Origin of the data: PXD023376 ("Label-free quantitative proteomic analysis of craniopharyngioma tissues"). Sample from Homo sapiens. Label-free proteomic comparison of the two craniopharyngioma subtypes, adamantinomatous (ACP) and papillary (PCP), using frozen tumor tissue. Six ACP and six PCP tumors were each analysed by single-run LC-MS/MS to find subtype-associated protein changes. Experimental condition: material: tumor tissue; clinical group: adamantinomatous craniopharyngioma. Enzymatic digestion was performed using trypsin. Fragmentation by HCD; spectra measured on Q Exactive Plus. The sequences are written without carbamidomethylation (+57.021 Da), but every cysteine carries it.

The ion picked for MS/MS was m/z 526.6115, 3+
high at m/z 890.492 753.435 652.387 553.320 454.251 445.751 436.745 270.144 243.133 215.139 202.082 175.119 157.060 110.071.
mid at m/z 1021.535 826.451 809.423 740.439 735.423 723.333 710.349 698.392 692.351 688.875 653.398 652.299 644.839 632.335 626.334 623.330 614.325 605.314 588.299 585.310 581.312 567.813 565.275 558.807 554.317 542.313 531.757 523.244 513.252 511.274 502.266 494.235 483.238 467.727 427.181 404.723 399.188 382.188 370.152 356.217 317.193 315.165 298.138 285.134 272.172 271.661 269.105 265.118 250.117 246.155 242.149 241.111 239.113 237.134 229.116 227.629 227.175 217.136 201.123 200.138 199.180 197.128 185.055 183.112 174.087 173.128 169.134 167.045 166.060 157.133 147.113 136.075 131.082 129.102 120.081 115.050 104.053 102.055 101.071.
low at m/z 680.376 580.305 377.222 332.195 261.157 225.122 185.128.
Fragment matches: 102.055 -> imm. E, 104.053 -> imm. M, 110.071 -> imm. H, 173.128 -> int. TV-CO, 174.087 -> a(2), 175.119 -> y(1), 183.112 -> int. TV-H2O, 185.055 -> b(2)-NH3, 201.123 -> int. TV, 202.082 -> b(2), 215.139 -> int. LE-CO, 225.122 -> int. LE-H2O, 227.629 -> y(4)²⁺, 237.134 -> int. VH, 239.113 -> int. HT, 241.111 -> int. MH-CO, 243.133 -> int. LE, 246.155 -> y(2), 269.105 -> int. MH, 298.138 -> b(3)-NH3, 315.165 -> b(3), 317.193 -> y(3), 356.217 -> int. LEL, 370.152 -> int. MHT, 377.222 -> y(7)²⁺, 382.188 -> int. LMH, 427.181 -> b(4)-NH3, 436.745 -> y(8)-H2O²⁺, 445.751 -> y(8)²⁺, 454.251 -> y(4), 483.238 -> int. LMHT, 502.266 -> y(9)-H2O²⁺, 511.274 -> y(9)²⁺, 513.252 -> b(9)²⁺, 553.320 -> y(5), 558.807 -> y(10)-H2O²⁺, 567.813 -> y(10)²⁺, 623.330 -> y(11)-H2O²⁺, 632.335 -> y(11)²⁺, 652.387 -> y(6), 688.875 -> y(12)²⁺, 735.423 -> y(7)-H2O, 753.435 -> y(7), 890.492 -> y(8), 1021.535 -> y(9)
Top hit: SNLELMHTVVHAAR - high
Modifications: none
Calculated mass: 1576.8144 Da
Error: -1.1 ppm
Bonds covered: 12 of 13
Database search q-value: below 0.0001
Protein match: Protein Wnt-11 (WNT11, O96014)
Location: 61-74
Organism: Homo sapiens
Residues the ladder does not order: S1-N2